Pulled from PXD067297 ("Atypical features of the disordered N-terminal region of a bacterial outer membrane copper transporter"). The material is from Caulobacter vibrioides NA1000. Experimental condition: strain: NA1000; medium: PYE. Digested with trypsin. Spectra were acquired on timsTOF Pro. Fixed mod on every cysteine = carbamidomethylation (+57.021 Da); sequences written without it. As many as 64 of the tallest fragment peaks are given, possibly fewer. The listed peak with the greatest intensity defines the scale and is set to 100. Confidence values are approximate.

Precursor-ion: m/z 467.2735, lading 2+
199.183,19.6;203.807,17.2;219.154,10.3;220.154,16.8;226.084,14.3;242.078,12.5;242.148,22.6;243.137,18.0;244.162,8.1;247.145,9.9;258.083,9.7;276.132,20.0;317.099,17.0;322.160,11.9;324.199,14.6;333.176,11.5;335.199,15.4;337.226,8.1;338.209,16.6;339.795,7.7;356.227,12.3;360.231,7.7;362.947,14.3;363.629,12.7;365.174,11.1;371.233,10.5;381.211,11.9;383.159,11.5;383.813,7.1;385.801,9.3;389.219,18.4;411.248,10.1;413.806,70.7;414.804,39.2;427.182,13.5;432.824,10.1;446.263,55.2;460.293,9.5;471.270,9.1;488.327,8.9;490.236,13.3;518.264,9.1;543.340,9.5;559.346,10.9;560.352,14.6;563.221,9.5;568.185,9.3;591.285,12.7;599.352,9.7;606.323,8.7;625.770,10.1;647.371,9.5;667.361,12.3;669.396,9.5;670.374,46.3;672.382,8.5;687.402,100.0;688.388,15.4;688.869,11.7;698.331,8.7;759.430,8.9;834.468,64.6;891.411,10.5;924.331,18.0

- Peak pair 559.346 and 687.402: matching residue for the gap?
  For a gap of 128.056, the match is glutamine (Q), with residue mass 128.059.

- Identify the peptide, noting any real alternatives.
  VFQIIEKG (very strong, 98%)

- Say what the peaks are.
  * 247.145 = b2
* 333.176 = y3
* 335.199 = y6-H2O 2+
* 389.219 = FQI internal
* 446.263 = y4
* 471.270 = b4-NH3
* 559.346 = y5
* 669.396 = y6-H2O
* 670.374 = y6-NH3
* 687.402 = y6
* 834.468 = y7

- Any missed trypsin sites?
  The sequence shows 1: after K7.